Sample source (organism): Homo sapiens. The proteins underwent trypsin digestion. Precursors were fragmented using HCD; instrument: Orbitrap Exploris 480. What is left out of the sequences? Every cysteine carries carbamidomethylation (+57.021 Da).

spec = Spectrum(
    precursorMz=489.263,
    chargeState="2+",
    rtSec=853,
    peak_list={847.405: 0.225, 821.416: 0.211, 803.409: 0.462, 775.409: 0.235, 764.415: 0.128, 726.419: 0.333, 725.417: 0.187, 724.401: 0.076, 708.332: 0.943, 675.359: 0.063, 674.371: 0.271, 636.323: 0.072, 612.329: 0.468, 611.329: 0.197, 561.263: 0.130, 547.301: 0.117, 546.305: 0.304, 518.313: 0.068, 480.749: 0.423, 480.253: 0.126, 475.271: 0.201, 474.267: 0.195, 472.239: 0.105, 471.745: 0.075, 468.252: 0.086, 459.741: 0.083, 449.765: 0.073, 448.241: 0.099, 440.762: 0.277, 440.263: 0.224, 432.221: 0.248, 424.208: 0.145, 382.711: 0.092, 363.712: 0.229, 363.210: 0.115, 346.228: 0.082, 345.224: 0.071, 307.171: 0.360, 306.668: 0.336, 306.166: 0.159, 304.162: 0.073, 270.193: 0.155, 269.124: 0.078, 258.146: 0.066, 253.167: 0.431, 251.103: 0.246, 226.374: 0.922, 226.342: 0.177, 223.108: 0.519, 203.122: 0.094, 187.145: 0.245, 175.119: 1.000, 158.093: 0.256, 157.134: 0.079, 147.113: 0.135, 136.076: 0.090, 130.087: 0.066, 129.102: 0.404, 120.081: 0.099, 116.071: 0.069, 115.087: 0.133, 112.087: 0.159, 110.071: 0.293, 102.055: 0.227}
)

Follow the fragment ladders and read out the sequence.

The 2+ precursor ion, m/z 489.263, has neutral mass 976.511 Da.

Stepping through the y ions from the C-terminus, beginning from water plus a proton (19.018):
y1 175.119: +156.101 = R
y2 304.162: +129.043 = E
y3 432.221: +128.059 = Q
y4 561.263: +129.042 = E
y5 708.332: +147.069 = F
Between the last y ion and the whole peptide (MH+): 269.19 = a gap that may be L/I + R (this step gives no order)

b ions read from the N-terminal end; the starting point is a proton (1.007):
b2 270.193: +269.186 = a gap that may be L/I + R (this step gives no order)
b4 546.305: +276.112 = a gap that may be E + F (this step gives no order)
b6 803.409: +257.104 = a gap that may be A + W, or E + Q (this step gives no order)
Last b ion to whole peptide (MH+, less water): 156.10 = R

Together the steps give <gap 269.186>FEQER, with each open stretch written as its mass.

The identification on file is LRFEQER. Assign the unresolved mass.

269.186: LR, 269.185 by calculation
The whole peptide comes to 976.509 Da, against 976.511 measured.

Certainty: near certain, 99%
Ion assignments: 102.06: E immonium; 112.09: R-NH3 immonium; 120.08: F immonium; 158.09: y1-NH3; 175.12: y1; 253.17: b2-NH3; 270.19: b2; 304.16: y2; 424.21: y6-NH3 2+; 432.22: y3; 480.25: parent-H2O 2+; 480.75: parent-NH3 2+; 518.31: a4; 546.31: b4; 561.26: y4; 708.33: y5; 775.41: a6; 803.41: b6; 847.41: y6-NH3